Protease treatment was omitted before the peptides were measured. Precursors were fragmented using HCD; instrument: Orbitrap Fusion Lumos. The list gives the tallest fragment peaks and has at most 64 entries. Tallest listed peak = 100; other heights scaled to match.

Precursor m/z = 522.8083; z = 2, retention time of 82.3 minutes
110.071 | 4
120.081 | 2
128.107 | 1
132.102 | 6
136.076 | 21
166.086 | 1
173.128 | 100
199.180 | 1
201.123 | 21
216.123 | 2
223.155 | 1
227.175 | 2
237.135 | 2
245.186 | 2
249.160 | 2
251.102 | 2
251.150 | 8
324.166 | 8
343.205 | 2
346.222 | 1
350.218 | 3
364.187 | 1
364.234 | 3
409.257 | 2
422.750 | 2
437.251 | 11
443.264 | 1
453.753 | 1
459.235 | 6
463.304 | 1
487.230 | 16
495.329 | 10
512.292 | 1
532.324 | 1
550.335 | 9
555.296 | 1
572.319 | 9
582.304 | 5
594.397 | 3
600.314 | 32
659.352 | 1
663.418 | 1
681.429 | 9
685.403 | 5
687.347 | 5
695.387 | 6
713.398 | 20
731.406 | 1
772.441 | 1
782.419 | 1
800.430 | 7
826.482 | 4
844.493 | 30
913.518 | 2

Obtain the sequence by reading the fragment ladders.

With a charge of 2+, the precursor at m/z 522.8083 amounts to 1043.602 Da as a neutral molecule.

The y ladder begins at 19.018 (water plus a proton) and is read from the C-terminus:
y1 132.102: +113.084 = L/I
y2 245.186: +113.084 = L/I
y4 495.329: +250.143 = a gap, perhaps H + L/I
y5 594.397: +99.068 = V
y6 681.429: +87.032 = S
y7 844.493: +163.064 = Y
From the last y ion to the intact peptide (MH+): 200.12 = a gap, perhaps L/I + S, or T + V

b fragments, read from the N-terminus, starting with one proton (1.007):
b2 201.123: +200.116 = a gap, perhaps L/I + S, or T + V
b3 364.187: +163.064 = Y
b? 687.347: +323.160 = an open gap
b? 800.430: +113.083 = L/I
b? 913.518: +113.088 = L/I
How far from the last b ion to MH+ minus water? 113.08 = L/I

Across the two ladders, b 687.347 to the complement of y 495.329: 137.06 = H

From these steps alone: (200.116 Da)YSVHLLL. Each L may be isoleucine.

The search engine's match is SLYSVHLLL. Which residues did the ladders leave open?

200.116: SL, 200.116 by calculation
The whole peptide comes to 1043.602 Da, against 1043.602 measured.

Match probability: 0.99
Peak labels: {"y_1 +L": 132.102, "y_2 +L": 245.186, "y_4 +HL": 495.329, "y_5 +V": 594.397, "y_6 +S": 681.429, "y_7 +Y": 844.493, "y_7^2": 422.750, "b_2 +SL": 201.123, "b_3 +Y": 364.187, "b_6 +SVH": 687.347, "b_7 +L": 800.430, "b_8 +L": 913.518, "y_2-H2O": 227.175, "y_6-H2O": 663.418, "y_7-H2O": 826.482, "b_7-H2O": 782.419, "a_2": 173.128, "a_6": 659.352, "HL-CO internal": 223.155, "VH internal": 237.135, "YS internal": 251.102, "HL internal": 251.150, "SVH internal": 324.166, "VHL internal": 350.218, "HLL internal": 364.234, "SVHL internal": 437.251, "VHLL internal": 463.304, "YSVH internal": 487.230, "imm(H)": 110.071, "imm(Y)": 136.076}